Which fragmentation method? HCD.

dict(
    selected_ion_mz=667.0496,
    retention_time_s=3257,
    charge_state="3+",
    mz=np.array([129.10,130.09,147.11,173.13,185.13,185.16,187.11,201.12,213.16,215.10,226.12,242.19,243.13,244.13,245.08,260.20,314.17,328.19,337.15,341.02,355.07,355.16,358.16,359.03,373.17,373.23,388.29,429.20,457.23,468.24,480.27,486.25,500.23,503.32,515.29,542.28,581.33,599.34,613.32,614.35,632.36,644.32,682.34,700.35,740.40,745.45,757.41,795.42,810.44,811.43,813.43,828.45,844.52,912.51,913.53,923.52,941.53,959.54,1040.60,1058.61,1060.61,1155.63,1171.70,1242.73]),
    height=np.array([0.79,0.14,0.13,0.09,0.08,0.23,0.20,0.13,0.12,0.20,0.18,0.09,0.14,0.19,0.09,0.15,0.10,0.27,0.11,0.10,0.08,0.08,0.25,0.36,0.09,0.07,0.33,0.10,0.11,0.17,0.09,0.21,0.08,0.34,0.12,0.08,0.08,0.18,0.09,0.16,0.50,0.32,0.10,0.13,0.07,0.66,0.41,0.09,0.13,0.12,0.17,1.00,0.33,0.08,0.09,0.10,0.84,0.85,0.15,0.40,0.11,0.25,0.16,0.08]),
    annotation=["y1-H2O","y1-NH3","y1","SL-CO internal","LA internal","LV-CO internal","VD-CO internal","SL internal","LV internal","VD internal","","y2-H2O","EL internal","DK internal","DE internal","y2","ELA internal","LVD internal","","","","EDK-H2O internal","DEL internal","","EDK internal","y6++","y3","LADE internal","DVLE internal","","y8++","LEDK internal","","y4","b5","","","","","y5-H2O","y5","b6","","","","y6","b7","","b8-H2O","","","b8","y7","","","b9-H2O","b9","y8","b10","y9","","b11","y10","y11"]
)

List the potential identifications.
KSLADELALVDVLEDKLK (99%)